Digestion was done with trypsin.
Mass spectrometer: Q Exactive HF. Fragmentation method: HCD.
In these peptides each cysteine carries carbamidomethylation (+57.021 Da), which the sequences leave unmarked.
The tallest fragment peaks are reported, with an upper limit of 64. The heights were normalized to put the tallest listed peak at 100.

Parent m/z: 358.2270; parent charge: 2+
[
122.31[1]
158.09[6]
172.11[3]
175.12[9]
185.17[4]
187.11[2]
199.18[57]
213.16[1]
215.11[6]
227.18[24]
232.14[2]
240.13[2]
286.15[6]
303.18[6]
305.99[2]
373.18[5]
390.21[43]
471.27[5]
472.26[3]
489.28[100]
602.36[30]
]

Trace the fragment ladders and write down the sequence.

Taking the precursor at m/z 358.2270 with its charge of 2+, we get a neutral mass of 714.439 Da.

The y series is read from the C-terminus and starts from water plus a proton (19.018):
y1 175.12: +156.10 = R
y2 232.14: +57.02 = G
y3 303.18: +71.04 = A
y4 390.21: +87.03 = S
y5 489.28: +99.07 = V
y6 602.36: +113.08 = L/I
Last y -> MH+ (whole peptide): 113.09 = L/I

The match is the peptide ILVSAGR. Its calculated mass is 714.439 Da. These steps cannot tell L from I.

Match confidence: high
Not ruled out: IIVSAGR [very low]
Fragment ions for the first candidate: y(1)-NH3 = 158.09 | y(1) = 175.12 | internal LV-CO = 185.17 | internal VS = 187.11 | a(2) = 199.18 | internal LV = 213.16 | y(2)-NH3 = 215.11 | b(2) = 227.18 | y(2) = 232.14 | y(3)-NH3 = 286.15 | y(3) = 303.18 | y(4)-NH3 = 373.18 | y(4) = 390.21 | y(5)-H2O = 471.27 | y(5)-NH3 = 472.26 | y(5) = 489.28 | y(6) = 602.36